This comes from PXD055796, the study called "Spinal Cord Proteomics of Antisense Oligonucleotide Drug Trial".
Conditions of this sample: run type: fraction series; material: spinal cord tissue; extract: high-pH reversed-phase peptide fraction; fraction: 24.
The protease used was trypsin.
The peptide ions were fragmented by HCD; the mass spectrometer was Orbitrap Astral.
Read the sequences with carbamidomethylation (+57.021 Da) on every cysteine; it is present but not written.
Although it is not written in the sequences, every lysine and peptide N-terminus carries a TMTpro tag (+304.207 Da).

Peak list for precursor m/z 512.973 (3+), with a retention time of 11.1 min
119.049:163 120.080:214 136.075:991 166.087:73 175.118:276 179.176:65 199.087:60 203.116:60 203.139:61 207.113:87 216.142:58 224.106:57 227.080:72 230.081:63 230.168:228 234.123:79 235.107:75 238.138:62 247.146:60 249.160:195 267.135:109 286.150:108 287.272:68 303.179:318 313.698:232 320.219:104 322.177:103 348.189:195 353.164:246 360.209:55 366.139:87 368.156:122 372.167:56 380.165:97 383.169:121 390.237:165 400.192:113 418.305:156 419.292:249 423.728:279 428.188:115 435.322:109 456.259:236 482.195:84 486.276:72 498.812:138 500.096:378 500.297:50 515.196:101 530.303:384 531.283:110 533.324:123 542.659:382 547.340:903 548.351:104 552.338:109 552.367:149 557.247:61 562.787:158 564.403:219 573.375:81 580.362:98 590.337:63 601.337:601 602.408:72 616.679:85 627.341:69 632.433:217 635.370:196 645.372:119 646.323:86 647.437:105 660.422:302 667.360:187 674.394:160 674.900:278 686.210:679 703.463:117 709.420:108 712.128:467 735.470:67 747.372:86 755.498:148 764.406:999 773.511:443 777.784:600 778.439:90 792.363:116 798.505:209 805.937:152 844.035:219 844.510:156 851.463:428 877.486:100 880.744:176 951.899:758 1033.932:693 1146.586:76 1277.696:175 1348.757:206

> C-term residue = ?
Arginine, i.e. R.

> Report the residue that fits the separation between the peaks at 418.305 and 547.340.
Measured gap 129.035 versus residue mass 129.043: a match to glutamate (E).

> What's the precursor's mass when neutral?
With 1.00728 as the proton mass, (m/z − 1.00728) × 3 = 1535.897 Da.

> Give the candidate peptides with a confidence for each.
LEIIYAINQR - firm

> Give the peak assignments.
imm(Y) = 136.075; y1 = 175.118; y2-NH3 = 286.150; y2 = 303.179; int IYA = 348.189; int IIY = 390.237; y3-NH3 = 400.192; b1 = 418.305; y4 = 530.303; b2 = 547.340; y5 = 601.337; a3 = 632.433; b3 = 660.422; y6-NH3 = 747.372; b4-H2O = 755.498; y6 = 764.406; b4 = 773.511; y7 = 877.486

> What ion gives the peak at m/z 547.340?
Identity of m/z 547.340: b2 - the first 2 residues (LE), charge 1+.

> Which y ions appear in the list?
y1, y2, y4, y5, y6 and y7.